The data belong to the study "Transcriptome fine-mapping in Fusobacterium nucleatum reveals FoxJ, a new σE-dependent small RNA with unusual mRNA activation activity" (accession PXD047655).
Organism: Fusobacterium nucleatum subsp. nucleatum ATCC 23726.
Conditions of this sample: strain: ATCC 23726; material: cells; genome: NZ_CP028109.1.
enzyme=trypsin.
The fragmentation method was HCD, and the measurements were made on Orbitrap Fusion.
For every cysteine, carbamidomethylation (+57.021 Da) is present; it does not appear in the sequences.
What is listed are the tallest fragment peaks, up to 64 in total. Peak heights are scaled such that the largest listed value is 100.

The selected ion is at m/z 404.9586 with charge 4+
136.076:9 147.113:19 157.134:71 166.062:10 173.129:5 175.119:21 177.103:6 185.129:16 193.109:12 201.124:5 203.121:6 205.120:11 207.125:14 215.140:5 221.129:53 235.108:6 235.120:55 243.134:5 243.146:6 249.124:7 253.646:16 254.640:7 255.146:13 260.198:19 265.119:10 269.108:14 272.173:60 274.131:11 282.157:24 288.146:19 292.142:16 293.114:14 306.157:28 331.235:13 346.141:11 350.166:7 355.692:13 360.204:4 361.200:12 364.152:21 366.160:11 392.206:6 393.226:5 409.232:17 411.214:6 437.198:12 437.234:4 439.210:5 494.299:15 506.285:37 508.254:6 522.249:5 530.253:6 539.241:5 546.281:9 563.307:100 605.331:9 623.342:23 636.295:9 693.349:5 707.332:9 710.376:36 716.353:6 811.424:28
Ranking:
1) APHMVGGGVTFGPHPR - 99%
Modifications: none | Chemical formula: C72H109N23O18S | Calculated monoisotopic mass: 1615.8042 Da | Mass error: +0.7 ppm | Explained intensity: 63% | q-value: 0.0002 | Taxon: Fusobacterium nucleatum | Residues the ladder does not order: A1-H3, V5-G8
Annotation:
136.076 9 unknown
147.113 19 unknown
157.134 71 unknown
166.062 10 unknown
173.129 5 internal VT-CO
175.119 21 y1
177.103 6 unknown
185.129 16 unknown
193.109 12 unknown
201.124 5 internal VT
203.121 6 unknown
205.120 11 y3++
207.125 14 internal PH-CO
215.140 5 unknown
221.129 53 internal TF-CO
235.108 6 unknown
235.120 55 internal PH
243.134 5 unknown
243.146 6 unknown
249.124 7 internal TF
253.646 16 y4++
254.640 7 unknown
255.146 13 y2-NH3
260.198 19 unknown
265.119 10 unknown
269.108 14 internal HM
272.173 60 y2
274.131 11 unknown
282.157 24 y5++
288.146 19 b3-H2O
292.142 16 internal GPH
293.114 14 unknown
306.157 28 b3
331.235 13 unknown
346.141 11 unknown
350.166 7 unknown
355.692 13 y6++
360.204 4 unknown
361.200 12 unknown
364.152 21 unknown
366.160 11 internal PHM
392.206 6 y3-NH3
393.226 5 unknown
409.232 17 y3
411.214 6 unknown
437.198 12 b4
437.234 4 unknown
439.210 5 internal FGPH
494.299 15 unknown
506.285 37 y4
508.254 6 unknown
522.249 5 internal PHMVG
530.253 6 unknown
539.241 5 unknown
546.281 9 y5-NH3
563.307 100 y5
605.331 9 unknown
623.342 23 unknown
636.295 9 unknown
693.349 5 y6-NH3
707.332 9 b8
710.376 36 y6
716.353 6 y14-NH3++
811.424 28 y7